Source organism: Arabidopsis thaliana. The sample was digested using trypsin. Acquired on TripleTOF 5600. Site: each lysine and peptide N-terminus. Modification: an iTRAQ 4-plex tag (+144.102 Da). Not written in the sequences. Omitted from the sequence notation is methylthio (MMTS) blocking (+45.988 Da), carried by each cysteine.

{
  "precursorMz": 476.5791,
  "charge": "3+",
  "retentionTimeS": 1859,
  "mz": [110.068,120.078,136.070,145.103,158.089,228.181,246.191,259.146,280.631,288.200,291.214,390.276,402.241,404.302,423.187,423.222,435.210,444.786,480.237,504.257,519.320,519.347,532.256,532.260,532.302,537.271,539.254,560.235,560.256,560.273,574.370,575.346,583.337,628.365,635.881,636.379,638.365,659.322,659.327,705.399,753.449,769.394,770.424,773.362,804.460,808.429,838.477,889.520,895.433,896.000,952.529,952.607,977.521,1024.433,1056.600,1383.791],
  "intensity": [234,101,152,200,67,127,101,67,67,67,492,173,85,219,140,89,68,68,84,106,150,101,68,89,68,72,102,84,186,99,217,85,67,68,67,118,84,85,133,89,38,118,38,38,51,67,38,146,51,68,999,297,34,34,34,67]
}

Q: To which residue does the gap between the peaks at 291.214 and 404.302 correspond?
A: A difference of 113.088 is observed; it matches leucine or isoleucine (L/I), residue mass 113.084.

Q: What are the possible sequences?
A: YDHVMSM[Oxidation]IK
Probability: 0.95

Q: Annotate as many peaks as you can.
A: 280.631: b_3++; 291.214: y_1; 404.302: y_2; 532.260: a_3; 560.256: b_3; 574.370: y_4-CH4SO; 638.365: y_4; 659.327: b_4; 769.394: y_5; 1024.433: b_7

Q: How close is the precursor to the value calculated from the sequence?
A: That is an error of -2.6 ppm, since the calculated m/z is 476.5804.

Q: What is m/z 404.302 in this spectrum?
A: The annotation at m/z 404.302 is y_2, which stands for the last 2 residues (IK), charge 1+.